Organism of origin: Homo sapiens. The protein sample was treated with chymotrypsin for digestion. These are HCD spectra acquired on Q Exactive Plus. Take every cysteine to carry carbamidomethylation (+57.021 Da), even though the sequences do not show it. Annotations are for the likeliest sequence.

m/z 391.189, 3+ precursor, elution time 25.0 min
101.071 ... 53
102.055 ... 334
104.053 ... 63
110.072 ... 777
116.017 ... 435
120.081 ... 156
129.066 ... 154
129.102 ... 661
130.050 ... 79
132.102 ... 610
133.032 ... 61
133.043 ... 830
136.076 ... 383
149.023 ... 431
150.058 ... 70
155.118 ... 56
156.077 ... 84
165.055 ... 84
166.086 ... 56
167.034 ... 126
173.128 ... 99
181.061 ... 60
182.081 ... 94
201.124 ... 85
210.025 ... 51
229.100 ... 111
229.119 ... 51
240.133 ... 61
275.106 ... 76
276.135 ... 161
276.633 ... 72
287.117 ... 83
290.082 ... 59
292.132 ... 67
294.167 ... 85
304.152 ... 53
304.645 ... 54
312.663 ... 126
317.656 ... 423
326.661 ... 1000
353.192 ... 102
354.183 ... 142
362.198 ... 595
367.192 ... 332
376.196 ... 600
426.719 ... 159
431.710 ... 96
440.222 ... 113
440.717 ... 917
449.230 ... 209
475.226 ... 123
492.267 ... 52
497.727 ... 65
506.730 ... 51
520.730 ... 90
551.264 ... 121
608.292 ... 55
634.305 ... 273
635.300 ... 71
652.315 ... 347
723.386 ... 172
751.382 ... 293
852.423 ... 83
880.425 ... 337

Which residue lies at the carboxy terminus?
It is leucine or isoleucine (L/I).

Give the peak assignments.
101.07 imm(Q), 102.06 imm(E), 110.07 imm(H), 132.10 y1, 133.04 imm(C(cam)), 173.13 int TV-CO, 201.12 int TV, 229.12 int VE, 276.14 b4^2, 290.08 int EC, 292.13 y2, 294.17 b2, 317.66 b5-H2O^2, 326.66 b5^2, 367.19 b6-H2O^2, 376.20 b6^2, 431.71 b7-H2O^2, 440.72 b7^2, 520.73 b8^2, 551.26 b4, 634.31 b5-H2O, 652.32 b5, 723.39 a6, 751.38 b6, 880.43 b7

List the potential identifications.
HRQETVECL
Est. probability: 0.99

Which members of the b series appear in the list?
b2, b4, b5, b6, b7 and b8.

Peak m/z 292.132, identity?
The signal at m/z 292.132 corresponds to y2, namely the last 2 residues (CL), charge 1+.